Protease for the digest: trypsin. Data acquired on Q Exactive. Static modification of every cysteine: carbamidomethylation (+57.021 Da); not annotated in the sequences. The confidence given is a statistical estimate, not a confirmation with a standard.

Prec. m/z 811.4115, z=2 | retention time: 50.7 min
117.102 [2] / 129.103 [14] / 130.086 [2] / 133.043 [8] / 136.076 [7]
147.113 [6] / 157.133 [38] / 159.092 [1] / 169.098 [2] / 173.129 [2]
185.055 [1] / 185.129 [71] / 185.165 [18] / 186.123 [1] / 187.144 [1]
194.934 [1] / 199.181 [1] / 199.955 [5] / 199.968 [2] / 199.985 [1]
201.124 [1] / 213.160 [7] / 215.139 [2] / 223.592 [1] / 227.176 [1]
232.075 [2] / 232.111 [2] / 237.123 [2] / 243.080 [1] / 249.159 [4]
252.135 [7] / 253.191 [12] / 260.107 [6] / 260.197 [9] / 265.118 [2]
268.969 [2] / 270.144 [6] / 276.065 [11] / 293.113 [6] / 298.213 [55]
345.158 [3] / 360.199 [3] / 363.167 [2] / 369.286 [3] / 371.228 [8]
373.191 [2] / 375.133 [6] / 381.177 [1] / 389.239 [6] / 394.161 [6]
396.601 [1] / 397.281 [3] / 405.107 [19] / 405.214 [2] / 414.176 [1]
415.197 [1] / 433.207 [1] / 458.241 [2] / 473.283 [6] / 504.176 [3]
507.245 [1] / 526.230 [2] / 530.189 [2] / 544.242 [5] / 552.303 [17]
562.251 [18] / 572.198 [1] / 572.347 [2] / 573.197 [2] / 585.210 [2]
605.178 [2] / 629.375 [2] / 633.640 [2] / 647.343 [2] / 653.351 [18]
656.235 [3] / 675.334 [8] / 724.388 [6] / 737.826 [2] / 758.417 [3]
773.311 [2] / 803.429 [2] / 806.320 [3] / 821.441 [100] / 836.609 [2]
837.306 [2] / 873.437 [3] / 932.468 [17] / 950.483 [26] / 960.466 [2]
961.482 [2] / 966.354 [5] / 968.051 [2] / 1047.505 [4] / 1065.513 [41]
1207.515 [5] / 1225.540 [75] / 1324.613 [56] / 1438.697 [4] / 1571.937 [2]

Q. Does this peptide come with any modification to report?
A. No, nothing to report.

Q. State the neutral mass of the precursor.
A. The calculation (m/z − 1.00728) × 2 returns 1620.808 Da.

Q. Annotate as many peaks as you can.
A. 821.441 (y7), 1225.540 (y10), 185.129 (b2), 1324.613 (y11), 298.213 (b3), 1065.513 (y9), 157.133 (a2), 950.483 (y8), 405.107 (internal-CDE), 185.165 (internal-IV-CO), 653.351 (y5), 562.251 (internal-PATYE), 932.468 (y8-H2O), 552.303 (y4), 129.103 (y1-H2O), 276.065 (internal-CD), 260.197 (y2), 675.334 (internal-PATYEL), 371.228 (y3-H2O), 133.043 (immonium C(cam)), 136.076 (immonium Y), 213.160 (internal-IV), 252.135 (internal-PAT-H2O), 147.113 (y1), 260.107 (internal-VC), 724.388 (y6), 394.161 (internal-TYE), 389.239 (y3), 293.113 (internal-YE), 375.133 (internal-VCD), 270.144 (internal-PAT), 1047.505 (y9-H2O), 397.281 (b4), 504.176 (internal-VCDE), 369.286 (a4), 803.429 (y7-H2O), 130.086 (y1-NH3), 265.118 (internal-TY), 169.098 (internal-PA), 373.191 (internal-IVC), 232.111 (internal-VC-CO), 237.123 (internal-TY-CO), 507.245 (internal-TYEL), 433.207 (internal-PATY), 199.181 (internal-II-CO), 227.176 (internal-II)

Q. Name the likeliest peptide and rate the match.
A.
1. AIIVCDEPATYELK - 0.99

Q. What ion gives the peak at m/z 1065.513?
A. Ion: y9. m/z: 1065.513. Corresponds to the last 9 residues (DEPATYELK), charge 1+.

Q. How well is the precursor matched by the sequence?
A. Calc. m/z 811.4107, error +0.9 ppm.

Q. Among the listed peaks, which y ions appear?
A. y1, y2, y3, y4, y5, y6, y7, y8, y9, y10 and y11.